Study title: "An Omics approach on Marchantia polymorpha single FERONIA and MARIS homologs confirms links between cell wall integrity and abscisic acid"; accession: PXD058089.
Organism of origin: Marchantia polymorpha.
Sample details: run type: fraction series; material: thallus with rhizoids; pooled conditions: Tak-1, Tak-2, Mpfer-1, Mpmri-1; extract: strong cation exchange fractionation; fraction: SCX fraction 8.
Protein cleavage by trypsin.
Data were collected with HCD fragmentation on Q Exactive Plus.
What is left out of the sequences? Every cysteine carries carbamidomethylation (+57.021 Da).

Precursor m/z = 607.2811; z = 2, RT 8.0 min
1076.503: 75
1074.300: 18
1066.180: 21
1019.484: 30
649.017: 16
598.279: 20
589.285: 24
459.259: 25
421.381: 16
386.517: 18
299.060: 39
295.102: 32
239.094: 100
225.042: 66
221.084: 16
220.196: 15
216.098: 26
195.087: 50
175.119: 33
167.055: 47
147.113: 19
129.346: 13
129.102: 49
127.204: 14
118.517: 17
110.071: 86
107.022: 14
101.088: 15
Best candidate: HGADASSEGVQR (90%)
Modifications: none
Error: -0.6 ppm
Explained intensity: 35%
Bonds covered: 4 of 11
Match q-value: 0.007
Order not shown by the fragments: A3-E8, G9-Q11
Matched peaks:
- immonium H, 110.071
- y11, 1076.503
- b2, 195.087
- y1, 175.119
- y10, 1019.484
- y4, 459.259
- parent-H2O 2+, 598.279